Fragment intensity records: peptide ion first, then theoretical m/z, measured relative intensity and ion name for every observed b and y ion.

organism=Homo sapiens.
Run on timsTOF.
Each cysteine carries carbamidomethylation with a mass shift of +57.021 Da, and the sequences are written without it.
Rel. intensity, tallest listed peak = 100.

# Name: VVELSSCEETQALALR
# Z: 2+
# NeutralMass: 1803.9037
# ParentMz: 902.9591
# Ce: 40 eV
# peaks
288.203 | 100 [y2]; 328.187 | 76 [b3]; 359.240 | 36 [y3]; 441.271 | 66 [b4];
472.324 | 74 [y4]; 528.303 | 32 [b5]; 543.361 | 44 [y5]; 615.335 | 69 [b6];
671.420 | 27 [y6]; 772.468 | 50 [y7]; 775.365 | 33 [b7]; 901.510 | 60 [y8];
904.408 | 83 [b8]; 1030.553 | 54 [y9]; 1033.451 | 60 [b9]; 1190.583 | 36 [y10];
1262.557 | 42 [b11]; 1277.615 | 68 [y11]; 1364.647 | 20 [y12]; 1446.678 | 25 [b13]

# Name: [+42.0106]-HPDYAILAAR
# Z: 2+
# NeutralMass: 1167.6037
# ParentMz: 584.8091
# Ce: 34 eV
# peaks
277.130 | 87 [b2]; 392.156 | 64 [b3]; 543.361 | 77 [y5]; 614.398 | 29 [y6];
777.462 | 38 [y7]; 892.489 | 59 [y8]; 923.462 | 25 [b8]; 989.541 | 100 [y9]

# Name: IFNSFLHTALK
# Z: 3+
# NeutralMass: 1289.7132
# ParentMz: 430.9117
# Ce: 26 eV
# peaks
260.197 | 37 [y2]; 375.203 | 75 [b3]; 569.341 | 45 [y5]; 572.811 | 85 [b10++];
682.425 | 79 [y6]; 829.493 | 100 [y7]; 916.525 | 26 [y8]; 1030.568 | 29 [y9];
1031.531 | 24 [b9]

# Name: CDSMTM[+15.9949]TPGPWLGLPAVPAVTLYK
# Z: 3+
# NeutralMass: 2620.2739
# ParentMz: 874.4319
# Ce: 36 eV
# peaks
276.065 | 36 [b2]; 494.137 | 22 [b4]; 529.816 | 100 [y10++]; 586.358 | 39 [y11++];
595.185 | 28 [b5]; 694.413 | 27 [y6]; 791.466 | 81 [y7]; 961.572 | 30 [y9];
1058.625 | 12 [y10]; 1228.730 | 23 [y12]; 1280.474 | 14 [b11]; 1393.558 | 18 [b12]

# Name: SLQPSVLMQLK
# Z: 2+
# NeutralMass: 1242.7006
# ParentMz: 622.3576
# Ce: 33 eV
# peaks
329.182 | 34 [b3]; 388.255 | 7 [y3]; 426.235 | 13 [b4]; 519.296 | 29 [y4];
632.380 | 50 [y5]; 725.419 | 24 [b7]; 731.448 | 15 [y6]; 818.480 | 16 [y7];
856.460 | 20 [b8]; 915.533 | 100 [y8]; 984.518 | 23 [b9]; 1043.592 | 28 [y9]

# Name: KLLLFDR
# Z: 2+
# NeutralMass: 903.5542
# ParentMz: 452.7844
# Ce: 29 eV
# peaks
242.186 | 10 [b2]; 290.146 | 16 [y2]; 355.270 | 13 [b3]; 437.214 | 31 [y3];
468.354 | 9 [b4]; 550.298 | 74 [y4]; 615.423 | 26 [b5]; 663.382 | 100 [y5];
776.466 | 90 [y6]

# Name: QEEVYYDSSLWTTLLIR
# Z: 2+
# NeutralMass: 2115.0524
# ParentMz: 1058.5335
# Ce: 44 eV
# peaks
486.219 | 80 [b4]; 514.371 | 62 [y4]; 615.419 | 59 [y5]; 649.283 | 87 [b5];
716.466 | 88 [y6]; 812.346 | 36 [b6]; 927.373 | 100 [b7]; 1102.662 | 32 [y9];
1214.521 | 83 [b10]; 1304.721 | 27 [y11]